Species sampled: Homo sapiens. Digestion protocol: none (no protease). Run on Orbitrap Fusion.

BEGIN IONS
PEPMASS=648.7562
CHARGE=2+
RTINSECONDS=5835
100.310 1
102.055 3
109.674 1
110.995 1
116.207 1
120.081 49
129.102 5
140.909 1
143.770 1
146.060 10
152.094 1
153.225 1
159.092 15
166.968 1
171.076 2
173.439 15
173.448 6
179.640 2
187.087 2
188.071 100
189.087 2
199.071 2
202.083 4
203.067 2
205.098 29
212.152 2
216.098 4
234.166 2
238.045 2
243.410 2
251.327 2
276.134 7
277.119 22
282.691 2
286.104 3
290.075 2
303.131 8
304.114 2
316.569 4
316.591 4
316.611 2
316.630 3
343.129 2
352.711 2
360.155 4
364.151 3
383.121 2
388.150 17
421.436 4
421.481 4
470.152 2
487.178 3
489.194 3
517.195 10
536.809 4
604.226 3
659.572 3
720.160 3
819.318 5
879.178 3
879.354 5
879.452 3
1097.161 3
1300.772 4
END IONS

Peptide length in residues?
11 residues in total.

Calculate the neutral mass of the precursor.
Neutral mass = 2 × (m/z − 1.00728) = 1295.498 Da.

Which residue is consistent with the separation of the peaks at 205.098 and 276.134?
The separation is 71.036, consistent with alanine (A) at residue mass 71.037.

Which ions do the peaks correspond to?
102.055: imm. E
120.081: imm. F
159.092: imm. W
187.087: y1-H2O
205.098: y1
276.134: y2
286.104: internal TSD-H2O
303.131: internal SNT
304.114: internal TSD
360.155: a3
364.151: internal FES
388.150: b3
517.195: b4
604.226: b5
819.318: b7

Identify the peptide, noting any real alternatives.
(pyro)-QEFESNTSDAW 99%

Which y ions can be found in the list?
y1 and y2.

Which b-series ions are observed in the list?
b3, b4, b5 and b7.

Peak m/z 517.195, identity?
m/z 517.195 corresponds to b4, i.e. the first 4 residues (QEFE), charge 1+.